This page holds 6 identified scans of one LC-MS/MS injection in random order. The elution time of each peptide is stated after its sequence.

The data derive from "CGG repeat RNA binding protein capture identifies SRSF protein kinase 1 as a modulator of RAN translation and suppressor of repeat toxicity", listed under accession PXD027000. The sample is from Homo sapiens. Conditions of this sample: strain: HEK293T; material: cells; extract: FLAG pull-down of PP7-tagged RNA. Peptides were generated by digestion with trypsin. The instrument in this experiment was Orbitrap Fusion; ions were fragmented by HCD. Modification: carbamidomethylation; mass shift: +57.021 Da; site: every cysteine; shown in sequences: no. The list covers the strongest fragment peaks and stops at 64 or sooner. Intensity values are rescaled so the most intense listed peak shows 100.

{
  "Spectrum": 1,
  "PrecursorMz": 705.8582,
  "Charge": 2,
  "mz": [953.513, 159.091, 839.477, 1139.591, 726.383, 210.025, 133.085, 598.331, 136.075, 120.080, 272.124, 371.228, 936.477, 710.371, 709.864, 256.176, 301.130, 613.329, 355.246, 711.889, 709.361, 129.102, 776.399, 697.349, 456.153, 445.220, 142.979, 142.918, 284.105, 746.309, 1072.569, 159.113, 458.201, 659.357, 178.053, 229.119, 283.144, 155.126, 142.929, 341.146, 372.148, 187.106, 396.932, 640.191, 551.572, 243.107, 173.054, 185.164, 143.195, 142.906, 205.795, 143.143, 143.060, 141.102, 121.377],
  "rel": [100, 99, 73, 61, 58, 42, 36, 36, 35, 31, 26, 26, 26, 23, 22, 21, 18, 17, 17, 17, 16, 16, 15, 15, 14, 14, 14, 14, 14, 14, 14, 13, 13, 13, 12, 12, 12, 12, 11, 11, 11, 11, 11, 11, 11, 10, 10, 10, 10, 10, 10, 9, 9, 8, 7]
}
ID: DGVWNLQNEVTK(+8) (prob. 0.99)
Labelled peaks:
m/z 155.126: y1
m/z 159.091: imm. W
m/z 173.054: b2
m/z 229.119: EV internal
m/z 243.107: QN internal
m/z 256.176: y2
m/z 272.124: b3
m/z 301.130: WN internal
m/z 355.246: y3
m/z 372.148: QNE internal
m/z 458.201: b4
m/z 598.331: y5
m/z 697.349: precursor-NH3^2+
m/z 709.361: y6-NH3
m/z 726.383: y6
m/z 839.477: y7
m/z 936.477: y8-NH3
m/z 953.513: y8
m/z 1139.591: y9
Elution time: 117.5 minutes

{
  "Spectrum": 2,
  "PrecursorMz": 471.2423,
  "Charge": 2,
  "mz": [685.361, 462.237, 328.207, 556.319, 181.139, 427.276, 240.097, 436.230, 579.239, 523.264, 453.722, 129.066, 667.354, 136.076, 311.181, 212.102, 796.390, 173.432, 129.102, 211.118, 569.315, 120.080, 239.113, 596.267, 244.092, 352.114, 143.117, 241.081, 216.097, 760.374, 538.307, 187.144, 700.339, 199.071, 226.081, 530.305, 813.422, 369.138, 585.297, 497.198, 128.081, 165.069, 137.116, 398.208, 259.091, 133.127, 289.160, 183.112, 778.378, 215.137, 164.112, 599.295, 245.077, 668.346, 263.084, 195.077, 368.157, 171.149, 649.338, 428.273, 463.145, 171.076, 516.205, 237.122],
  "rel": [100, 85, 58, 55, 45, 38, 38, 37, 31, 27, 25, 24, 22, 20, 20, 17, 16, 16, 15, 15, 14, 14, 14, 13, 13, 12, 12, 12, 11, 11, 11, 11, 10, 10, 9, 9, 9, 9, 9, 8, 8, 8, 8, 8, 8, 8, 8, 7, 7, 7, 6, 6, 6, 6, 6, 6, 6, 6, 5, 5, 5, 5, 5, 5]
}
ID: QQEEVFR(+6) (prob. 0.99)
Labelled peaks:
m/z 120.080: imm. F
m/z 164.112: y1-NH3
m/z 181.139: y1
m/z 239.113: b2-H2O
m/z 240.097: b2-NH3
m/z 241.081: EE-H2O internal
m/z 259.091: EE internal
m/z 311.181: y2-NH3
m/z 328.207: y2
m/z 368.157: b3-H2O
m/z 369.138: b3-NH3
m/z 398.208: y6-H2O^2+
m/z 427.276: y3
m/z 462.237: precursor-H2O^2+
m/z 497.198: b4-H2O
m/z 538.307: y4-H2O
m/z 556.319: y4
m/z 596.267: b5-H2O
m/z 667.354: y5-H2O
m/z 685.361: y5
m/z 796.390: y6-NH3
m/z 813.422: y6
Elution time: 60.5 minutes

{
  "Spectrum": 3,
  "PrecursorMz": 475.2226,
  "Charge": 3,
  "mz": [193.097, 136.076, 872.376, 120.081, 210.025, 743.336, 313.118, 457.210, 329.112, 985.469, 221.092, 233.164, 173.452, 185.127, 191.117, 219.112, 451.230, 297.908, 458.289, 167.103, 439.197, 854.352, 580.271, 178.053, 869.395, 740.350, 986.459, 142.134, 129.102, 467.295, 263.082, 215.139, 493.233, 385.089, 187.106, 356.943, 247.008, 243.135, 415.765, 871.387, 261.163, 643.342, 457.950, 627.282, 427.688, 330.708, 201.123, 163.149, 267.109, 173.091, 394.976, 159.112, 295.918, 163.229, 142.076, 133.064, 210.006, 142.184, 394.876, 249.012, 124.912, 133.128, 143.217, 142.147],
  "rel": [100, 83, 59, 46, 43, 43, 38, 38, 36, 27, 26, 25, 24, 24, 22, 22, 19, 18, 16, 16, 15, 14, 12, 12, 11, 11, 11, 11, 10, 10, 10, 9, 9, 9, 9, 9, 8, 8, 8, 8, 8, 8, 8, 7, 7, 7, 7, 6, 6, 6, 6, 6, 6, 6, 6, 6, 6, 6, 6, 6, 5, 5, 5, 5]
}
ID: GYAFIEYEHER(+10) (prob. 0.99)
Labelled peaks:
m/z 120.081: imm. F
m/z 136.076: imm. Y
m/z 185.127: y1
m/z 191.117: AF-CO internal
m/z 193.097: a2
m/z 215.139: IE-CO internal
m/z 219.112: AF internal
m/z 221.092: b2
m/z 243.135: IE internal
m/z 267.109: EH internal
m/z 427.688: y6-H2O^2+
m/z 439.197: b4
m/z 451.230: y3
m/z 493.233: y7^2+
m/z 580.271: y4
m/z 743.336: y5
m/z 872.376: y6
m/z 985.469: y7
Elution time: 86.4 minutes

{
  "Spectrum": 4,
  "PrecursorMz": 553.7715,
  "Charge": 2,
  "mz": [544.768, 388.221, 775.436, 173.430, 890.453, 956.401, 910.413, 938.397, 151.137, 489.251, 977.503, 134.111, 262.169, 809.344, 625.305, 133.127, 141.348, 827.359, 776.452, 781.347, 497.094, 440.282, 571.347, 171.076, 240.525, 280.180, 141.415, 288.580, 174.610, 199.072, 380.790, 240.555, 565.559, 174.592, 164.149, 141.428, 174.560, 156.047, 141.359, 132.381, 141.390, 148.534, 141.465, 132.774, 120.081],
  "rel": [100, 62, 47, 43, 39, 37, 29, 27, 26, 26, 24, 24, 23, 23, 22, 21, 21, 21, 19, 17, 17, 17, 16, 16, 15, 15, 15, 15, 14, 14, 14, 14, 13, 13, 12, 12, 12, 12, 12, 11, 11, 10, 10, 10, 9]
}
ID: ESDGFR(+6)EEK(+4) (prob. 0.99)
Labelled peaks:
m/z 120.081: imm. F
m/z 133.127: y1-H2O
m/z 134.111: y1-NH3
m/z 151.137: y1
m/z 199.072: b2-H2O
m/z 262.169: y2-H2O
m/z 280.180: y2
m/z 388.221: y6^2+
m/z 489.251: y8^2+
m/z 544.768: precursor-H2O^2+
m/z 571.347: y4
m/z 775.436: y6
m/z 809.344: b7-H2O
m/z 827.359: b7
m/z 890.453: y7
m/z 938.397: b8-H2O
m/z 956.401: b8
m/z 977.503: y8
Elution time: 43.5 minutes

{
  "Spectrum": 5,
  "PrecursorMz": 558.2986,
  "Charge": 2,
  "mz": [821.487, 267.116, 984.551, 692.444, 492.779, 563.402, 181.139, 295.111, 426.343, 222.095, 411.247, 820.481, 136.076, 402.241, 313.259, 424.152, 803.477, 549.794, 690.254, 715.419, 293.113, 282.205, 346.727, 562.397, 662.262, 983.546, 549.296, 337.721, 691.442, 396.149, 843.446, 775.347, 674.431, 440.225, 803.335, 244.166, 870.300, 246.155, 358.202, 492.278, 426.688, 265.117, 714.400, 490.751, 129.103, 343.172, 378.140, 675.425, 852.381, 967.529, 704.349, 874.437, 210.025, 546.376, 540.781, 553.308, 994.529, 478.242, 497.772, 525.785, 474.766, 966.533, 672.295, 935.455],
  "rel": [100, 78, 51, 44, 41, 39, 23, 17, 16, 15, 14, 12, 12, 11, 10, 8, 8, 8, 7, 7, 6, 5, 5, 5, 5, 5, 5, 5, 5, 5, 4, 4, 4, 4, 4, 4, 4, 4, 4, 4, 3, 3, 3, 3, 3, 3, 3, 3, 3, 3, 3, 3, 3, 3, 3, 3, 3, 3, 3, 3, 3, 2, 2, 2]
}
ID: MYEEHLK(+4)R(+6) (prob. 0.99)
Labelled peaks:
m/z 136.076: imm. Y
m/z 181.139: y1
m/z 265.117: YE-CO internal
m/z 267.116: a2
m/z 282.205: y4^2+
m/z 293.113: YE internal
m/z 295.111: b2
m/z 313.259: y2
m/z 337.721: y5-H2O^2+
m/z 346.727: y5^2+
m/z 378.140: EEH-H2O internal
m/z 396.149: EEH internal
m/z 402.241: y6-H2O^2+
m/z 411.247: y6^2+
m/z 424.152: b3
m/z 426.343: y3
m/z 492.779: y7^2+
m/z 546.376: y4-NH3
m/z 549.296: precursor-H2O^2+
m/z 563.402: y4
m/z 662.262: a5
m/z 674.431: y5-H2O
m/z 690.254: b5
m/z 692.444: y5
m/z 775.347: a6
m/z 803.335: b6
m/z 803.477: y6-H2O
m/z 821.487: y6
m/z 935.455: b7
m/z 966.533: y7-H2O
m/z 967.529: y7-NH3
m/z 984.551: y7
Elution time: 45.4 minutes

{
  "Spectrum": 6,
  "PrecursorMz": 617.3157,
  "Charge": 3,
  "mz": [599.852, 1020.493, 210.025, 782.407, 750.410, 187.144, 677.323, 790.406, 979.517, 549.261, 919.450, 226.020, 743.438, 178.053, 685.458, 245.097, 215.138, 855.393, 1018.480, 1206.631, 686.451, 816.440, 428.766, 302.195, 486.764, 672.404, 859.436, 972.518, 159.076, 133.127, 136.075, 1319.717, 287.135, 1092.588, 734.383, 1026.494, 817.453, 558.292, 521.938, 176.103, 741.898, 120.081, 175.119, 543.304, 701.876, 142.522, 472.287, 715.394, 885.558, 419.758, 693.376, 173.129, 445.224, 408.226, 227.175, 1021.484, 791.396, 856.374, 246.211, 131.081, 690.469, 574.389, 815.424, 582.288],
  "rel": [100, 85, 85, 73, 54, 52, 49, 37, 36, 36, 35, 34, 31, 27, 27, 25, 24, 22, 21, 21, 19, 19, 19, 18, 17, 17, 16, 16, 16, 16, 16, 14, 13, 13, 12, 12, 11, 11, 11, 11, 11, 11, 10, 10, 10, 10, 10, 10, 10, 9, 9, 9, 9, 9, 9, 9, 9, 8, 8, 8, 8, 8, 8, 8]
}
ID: TGQPM(ox)INLYTDR(+6)ETGK(+4) (prob. 0.95)
Labelled peaks:
m/z 131.081: a2
m/z 133.127: y1-H2O
m/z 136.075: imm. Y
m/z 159.076: b2
m/z 287.135: b3
m/z 521.938: y13^3+
m/z 715.394: y6
m/z 750.410: y13-CH4SO^2+
m/z 782.407: y13^2+
m/z 816.440: y7
m/z 979.517: y8
m/z 1092.588: y9
m/z 1206.631: y10
m/z 1319.717: y11
Elution time: 77.7 minutes